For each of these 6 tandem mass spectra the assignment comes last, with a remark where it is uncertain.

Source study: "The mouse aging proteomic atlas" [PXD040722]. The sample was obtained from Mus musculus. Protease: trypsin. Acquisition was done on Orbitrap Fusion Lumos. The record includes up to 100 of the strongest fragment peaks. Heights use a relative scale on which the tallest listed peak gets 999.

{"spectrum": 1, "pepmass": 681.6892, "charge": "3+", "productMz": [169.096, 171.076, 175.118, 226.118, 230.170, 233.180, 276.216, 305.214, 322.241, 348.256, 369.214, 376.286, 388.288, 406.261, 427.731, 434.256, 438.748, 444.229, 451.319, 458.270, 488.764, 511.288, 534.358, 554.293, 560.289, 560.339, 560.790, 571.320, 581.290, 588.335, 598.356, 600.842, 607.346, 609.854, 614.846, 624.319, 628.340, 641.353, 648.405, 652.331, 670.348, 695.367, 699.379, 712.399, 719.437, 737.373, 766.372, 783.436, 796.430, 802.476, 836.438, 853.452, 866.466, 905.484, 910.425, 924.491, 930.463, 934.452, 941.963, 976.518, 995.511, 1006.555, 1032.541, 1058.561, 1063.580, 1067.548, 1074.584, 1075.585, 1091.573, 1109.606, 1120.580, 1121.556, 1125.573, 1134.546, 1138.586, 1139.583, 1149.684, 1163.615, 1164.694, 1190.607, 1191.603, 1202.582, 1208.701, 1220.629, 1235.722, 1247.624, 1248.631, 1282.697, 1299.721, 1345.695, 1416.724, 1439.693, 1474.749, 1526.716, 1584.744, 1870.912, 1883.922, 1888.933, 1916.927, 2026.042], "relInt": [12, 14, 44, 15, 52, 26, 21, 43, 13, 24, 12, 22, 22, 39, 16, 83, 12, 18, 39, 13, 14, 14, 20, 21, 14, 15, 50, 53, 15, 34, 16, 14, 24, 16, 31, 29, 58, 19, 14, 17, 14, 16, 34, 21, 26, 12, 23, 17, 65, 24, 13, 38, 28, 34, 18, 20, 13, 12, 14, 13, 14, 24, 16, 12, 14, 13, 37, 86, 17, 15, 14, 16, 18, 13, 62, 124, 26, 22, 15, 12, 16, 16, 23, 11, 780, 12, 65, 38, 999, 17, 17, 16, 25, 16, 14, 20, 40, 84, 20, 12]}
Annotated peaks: none
Leading candidate: unassigned

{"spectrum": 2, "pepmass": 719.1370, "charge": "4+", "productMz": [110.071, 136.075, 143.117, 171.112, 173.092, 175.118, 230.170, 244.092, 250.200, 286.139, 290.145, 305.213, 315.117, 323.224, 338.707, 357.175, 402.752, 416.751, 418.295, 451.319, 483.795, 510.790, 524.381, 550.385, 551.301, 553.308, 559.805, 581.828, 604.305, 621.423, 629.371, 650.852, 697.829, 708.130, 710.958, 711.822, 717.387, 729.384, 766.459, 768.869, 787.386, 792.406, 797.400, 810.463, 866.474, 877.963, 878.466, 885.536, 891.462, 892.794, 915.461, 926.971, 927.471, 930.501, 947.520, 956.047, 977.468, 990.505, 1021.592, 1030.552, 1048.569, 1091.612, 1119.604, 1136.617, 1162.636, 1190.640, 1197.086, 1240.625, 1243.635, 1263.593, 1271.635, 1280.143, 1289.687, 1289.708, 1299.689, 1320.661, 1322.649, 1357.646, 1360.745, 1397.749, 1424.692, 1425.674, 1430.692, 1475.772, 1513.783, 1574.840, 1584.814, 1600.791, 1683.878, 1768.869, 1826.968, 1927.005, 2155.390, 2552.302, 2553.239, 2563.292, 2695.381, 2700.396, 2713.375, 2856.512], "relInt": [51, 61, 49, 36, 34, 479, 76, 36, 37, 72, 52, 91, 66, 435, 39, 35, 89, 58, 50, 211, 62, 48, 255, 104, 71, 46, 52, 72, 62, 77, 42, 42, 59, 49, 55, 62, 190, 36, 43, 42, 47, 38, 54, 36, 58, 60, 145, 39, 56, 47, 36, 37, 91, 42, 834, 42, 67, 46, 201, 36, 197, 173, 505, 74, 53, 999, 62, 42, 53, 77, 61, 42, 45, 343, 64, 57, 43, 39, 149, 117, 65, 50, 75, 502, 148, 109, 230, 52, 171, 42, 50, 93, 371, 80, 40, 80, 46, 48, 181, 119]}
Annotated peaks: none
Leading candidate: no confident match

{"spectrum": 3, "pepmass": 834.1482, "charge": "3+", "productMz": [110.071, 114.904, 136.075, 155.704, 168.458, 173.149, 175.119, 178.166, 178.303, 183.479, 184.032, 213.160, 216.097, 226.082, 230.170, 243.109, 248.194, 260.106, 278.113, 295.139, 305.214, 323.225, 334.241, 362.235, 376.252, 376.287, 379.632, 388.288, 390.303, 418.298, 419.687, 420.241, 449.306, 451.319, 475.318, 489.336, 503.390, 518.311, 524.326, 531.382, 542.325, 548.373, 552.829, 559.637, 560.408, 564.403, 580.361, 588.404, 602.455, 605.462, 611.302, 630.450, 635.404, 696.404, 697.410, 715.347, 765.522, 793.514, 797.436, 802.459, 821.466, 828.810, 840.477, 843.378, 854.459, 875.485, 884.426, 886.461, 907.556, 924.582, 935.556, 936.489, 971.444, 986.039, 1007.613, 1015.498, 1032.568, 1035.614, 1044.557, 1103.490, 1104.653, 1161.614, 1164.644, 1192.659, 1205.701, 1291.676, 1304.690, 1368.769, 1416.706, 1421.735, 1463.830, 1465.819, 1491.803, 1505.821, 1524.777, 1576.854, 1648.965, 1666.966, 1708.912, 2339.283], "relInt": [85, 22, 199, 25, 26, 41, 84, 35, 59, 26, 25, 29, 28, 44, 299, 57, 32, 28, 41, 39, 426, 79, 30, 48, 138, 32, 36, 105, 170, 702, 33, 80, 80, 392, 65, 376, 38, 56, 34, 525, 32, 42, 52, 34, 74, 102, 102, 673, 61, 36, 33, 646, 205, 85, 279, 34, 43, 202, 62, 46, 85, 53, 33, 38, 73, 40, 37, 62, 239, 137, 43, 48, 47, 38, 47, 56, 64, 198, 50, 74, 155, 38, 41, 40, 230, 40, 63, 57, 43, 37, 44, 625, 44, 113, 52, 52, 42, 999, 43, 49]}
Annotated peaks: none
Leading candidate: not identified

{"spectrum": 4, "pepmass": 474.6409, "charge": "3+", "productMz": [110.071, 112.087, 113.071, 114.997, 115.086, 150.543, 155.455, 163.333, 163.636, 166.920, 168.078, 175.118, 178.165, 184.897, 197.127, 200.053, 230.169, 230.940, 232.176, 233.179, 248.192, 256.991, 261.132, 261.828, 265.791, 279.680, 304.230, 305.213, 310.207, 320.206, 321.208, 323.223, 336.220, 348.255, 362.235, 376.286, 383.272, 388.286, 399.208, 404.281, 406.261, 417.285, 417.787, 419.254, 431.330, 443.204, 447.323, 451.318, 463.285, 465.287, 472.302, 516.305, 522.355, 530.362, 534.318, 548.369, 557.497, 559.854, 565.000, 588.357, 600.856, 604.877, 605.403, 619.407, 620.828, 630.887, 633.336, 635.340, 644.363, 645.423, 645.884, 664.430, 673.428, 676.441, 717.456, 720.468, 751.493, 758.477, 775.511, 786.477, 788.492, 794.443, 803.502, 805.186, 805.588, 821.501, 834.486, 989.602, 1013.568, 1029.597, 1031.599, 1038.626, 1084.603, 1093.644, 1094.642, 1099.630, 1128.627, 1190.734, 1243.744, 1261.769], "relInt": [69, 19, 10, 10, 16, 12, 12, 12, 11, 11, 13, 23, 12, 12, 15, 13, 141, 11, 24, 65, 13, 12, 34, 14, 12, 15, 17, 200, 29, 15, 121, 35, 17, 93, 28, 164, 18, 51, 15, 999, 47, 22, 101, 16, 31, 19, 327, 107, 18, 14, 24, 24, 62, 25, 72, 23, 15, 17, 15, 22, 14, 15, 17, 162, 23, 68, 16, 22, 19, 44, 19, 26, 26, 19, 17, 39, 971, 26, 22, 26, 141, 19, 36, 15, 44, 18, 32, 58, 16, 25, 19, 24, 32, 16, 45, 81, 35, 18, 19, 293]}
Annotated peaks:
112.087 Imm-R-NH3
305.213 intact tag
310.207 y3 2+
406.261 b1
451.318 y1
516.305 b2-H2O
522.355 y2
534.318 b2
619.407 y3
758.477 y4-NH3
775.511 y4
786.477 b4-NH3
803.502 b4
Leading candidate: (tmtpro)-TQIRPAK(tmtpro)
Conf.: very likely, 90%
Calculated mass: 1420.9011 Da; Species: Mus musculus

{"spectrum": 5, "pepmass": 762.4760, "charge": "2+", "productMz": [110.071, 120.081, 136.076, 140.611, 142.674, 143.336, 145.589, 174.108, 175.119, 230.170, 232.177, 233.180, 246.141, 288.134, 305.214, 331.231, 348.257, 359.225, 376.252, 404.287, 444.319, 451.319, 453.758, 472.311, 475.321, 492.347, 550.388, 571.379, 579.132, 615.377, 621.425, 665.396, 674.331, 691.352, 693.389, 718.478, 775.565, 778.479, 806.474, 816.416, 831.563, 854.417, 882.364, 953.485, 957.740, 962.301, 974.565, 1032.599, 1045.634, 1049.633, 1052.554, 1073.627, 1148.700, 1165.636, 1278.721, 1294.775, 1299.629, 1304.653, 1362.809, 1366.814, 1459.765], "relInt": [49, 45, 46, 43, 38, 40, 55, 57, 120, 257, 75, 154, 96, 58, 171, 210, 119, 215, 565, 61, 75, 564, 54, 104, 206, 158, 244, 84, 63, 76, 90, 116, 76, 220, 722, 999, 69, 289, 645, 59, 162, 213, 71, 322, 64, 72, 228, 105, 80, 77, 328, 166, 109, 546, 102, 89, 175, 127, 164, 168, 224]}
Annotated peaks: none
Leading candidate: no confident match

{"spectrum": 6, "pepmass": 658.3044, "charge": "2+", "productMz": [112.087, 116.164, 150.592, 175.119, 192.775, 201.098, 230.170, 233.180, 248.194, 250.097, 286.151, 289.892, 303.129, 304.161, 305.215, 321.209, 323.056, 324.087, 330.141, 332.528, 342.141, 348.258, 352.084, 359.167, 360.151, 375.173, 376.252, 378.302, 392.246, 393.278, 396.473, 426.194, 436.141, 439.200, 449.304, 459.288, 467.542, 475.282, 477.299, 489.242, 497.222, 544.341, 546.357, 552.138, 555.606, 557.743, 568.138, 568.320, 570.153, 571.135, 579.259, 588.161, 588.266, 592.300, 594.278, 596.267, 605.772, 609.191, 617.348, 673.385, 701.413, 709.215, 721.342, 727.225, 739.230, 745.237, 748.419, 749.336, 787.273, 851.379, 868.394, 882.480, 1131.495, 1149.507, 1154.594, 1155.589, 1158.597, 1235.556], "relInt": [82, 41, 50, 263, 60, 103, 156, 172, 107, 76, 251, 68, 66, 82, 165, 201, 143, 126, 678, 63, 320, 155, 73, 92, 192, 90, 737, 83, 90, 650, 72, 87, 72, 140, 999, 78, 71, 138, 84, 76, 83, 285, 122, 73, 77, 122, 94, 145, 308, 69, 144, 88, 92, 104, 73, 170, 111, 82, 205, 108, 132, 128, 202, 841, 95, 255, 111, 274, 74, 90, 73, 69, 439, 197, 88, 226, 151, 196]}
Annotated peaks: none
Leading candidate: none found